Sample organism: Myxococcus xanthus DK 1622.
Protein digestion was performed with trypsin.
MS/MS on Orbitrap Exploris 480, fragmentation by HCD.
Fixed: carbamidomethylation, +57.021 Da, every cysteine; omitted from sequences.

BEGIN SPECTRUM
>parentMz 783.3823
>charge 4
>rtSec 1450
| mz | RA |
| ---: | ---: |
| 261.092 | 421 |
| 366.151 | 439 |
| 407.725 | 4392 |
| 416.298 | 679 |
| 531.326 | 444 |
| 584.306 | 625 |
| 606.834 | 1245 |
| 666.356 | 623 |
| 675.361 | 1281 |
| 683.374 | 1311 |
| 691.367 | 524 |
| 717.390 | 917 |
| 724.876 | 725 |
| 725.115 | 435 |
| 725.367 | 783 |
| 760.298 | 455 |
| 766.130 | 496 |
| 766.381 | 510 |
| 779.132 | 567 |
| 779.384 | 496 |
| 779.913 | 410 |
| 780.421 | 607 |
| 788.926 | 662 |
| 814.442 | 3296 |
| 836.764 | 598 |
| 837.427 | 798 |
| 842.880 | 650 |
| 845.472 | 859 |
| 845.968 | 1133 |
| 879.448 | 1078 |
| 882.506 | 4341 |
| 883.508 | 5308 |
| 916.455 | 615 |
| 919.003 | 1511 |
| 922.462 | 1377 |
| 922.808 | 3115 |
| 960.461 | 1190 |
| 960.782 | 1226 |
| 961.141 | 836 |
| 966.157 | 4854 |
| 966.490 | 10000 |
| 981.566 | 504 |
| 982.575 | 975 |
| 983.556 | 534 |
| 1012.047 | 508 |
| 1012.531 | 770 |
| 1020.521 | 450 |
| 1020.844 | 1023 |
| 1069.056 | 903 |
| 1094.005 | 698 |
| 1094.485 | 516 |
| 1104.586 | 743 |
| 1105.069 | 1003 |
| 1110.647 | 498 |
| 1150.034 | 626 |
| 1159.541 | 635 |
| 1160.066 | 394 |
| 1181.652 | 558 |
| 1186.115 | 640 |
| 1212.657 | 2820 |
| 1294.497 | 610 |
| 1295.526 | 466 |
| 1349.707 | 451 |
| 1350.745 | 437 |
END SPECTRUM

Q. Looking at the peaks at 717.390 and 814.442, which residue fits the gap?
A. Between the peaks lies a gap of 97.052, matching proline (P), for which the residue mass is 97.053.

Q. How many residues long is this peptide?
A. Peptide length = 28 residues.

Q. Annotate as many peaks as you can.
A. 416.298 (y3 +KLR) | 531.326 (y4 +D) | 717.390 (y6 +GE) | 814.442 (y7 +P) | 407.725 (y7^2) | 1212.657 (y11) | 606.834 (y11^2) | 1349.707 (y12 +H) | 675.361 (y12^2) | 788.926 (y14^2 +QV) | 845.472 (y15^2 +I) | 919.003 (y16^2 +F) | 1012.047 (y18^2 +GE) | 1069.056 (y19^2 +N) | 1104.586 (y20^2 +A) | 1186.115 (y21^2 +Y) | 836.764 (y22^3 +H) | 879.448 (y24^3 +GA) | 922.462 (y25^3 +E) | 366.151 (b3 +AYM) | 760.298 (b7) | 666.356 (y12-H2O^2) | 779.913 (y14-H2O^2) | 780.421 (y14-NH3^2) | 1150.034 (b21-H2O^2) | 779.132 (prec-NH3^4) | 261.092 (int(ME)) | 779.384 (prec-NH3^4 M+1) | 845.968 (y15^2 M+1)

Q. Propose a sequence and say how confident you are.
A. AYMEGAHYANGEFIQVHPTSIPGEDKLR
Match confidence: 0.99

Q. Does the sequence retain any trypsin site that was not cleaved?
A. 1 found, after K26.

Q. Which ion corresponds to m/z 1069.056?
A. At m/z 1069.056 the ion is y19^2, which denotes the last 19 residues (NGEFIQVHPTSIPGEDKLR), charge 2+.